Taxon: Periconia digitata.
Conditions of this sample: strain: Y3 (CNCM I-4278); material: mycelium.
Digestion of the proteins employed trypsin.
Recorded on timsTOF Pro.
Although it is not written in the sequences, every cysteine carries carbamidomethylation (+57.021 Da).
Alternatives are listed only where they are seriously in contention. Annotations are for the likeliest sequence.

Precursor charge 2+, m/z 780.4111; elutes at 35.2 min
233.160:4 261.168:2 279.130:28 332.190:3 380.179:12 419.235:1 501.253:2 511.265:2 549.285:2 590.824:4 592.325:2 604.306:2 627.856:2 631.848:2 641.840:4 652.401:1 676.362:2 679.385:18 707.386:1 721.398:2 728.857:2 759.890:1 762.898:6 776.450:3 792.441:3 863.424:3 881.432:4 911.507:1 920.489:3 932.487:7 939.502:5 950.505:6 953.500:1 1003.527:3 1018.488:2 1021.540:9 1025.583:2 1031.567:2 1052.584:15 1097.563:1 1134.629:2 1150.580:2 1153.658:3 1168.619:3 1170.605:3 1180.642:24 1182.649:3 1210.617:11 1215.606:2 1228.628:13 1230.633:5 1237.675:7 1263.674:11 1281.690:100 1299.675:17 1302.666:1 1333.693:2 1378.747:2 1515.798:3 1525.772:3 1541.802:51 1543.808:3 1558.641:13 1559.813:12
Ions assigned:
  233.16 a2
  279.13 y2
  332.19 b3
  380.18 y3
  419.24 internal APLH
  511.27 internal LHPY
  590.82 b10++
  679.39 b6
  721.40 internal PLHPYL
  863.42 y7-H2O
  881.43 y7
  911.51 a8
  939.50 b8
  1018.49 y8
  1052.58 b9
  1180.64 b10
  1210.62 y10-H2O
  1228.63 y10
  1263.67 b11-H2O
  1281.69 b11
  1299.68 y11
  1378.75 b12
  1559.81 precursor
Best match: FIAPLHPYLQTPY
How sure: firm, 99%
Modified residues: none
Elemental formula: C78H110N16O18
Calculated mass: 1558.8184 Da
Error: -6.9 ppm
Bonds covered: 9 of 12
Protein match: CAP20-like protein (PDIGIT_LOCUS8501, A0A9W4XNX9)
Observed mass: 1558.808 Da
Residues whose order the peaks leave open: F1-I2, P4-L5, P7-Y8